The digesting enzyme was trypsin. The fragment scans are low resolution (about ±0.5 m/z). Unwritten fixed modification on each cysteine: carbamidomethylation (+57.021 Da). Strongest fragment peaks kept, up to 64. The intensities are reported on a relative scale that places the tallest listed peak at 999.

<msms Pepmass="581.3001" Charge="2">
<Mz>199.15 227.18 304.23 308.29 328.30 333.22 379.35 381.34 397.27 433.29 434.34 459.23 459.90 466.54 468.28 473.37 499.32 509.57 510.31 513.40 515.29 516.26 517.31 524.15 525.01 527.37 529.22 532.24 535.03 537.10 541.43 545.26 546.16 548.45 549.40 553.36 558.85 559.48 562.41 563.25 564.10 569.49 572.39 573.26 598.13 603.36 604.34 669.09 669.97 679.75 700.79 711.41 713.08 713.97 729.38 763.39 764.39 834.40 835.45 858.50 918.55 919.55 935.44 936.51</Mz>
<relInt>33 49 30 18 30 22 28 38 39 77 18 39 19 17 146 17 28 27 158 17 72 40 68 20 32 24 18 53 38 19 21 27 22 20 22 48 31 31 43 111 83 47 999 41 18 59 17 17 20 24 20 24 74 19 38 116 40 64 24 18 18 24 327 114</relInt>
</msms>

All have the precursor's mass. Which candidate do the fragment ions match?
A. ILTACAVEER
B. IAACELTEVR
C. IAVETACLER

Pick A, ILTACAVEER.

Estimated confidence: almost certain, 99%
Marked peaks:
* 304.23 = y2
* 433.29 = y3
* 532.24 = y4
* 603.36 = y5
* 763.39 = y6
* 834.40 = y7
* 935.44 = y8
* 468.28 = y8^2+
* 227.18 = b2
* 328.30 = b3
* 729.38 = b7
* 858.50 = b8
* 515.29 = y4-NH3
* 381.34 = b4-H2O
* 711.41 = b7-H2O
* 199.15 = a2
* 572.39 = prec-H2O^2+
* 434.34 = y3 isotope
* 604.34 = y5 isotope
* 764.39 = y6 isotope
* 835.45 = y7 isotope
* 936.51 = y8 isotope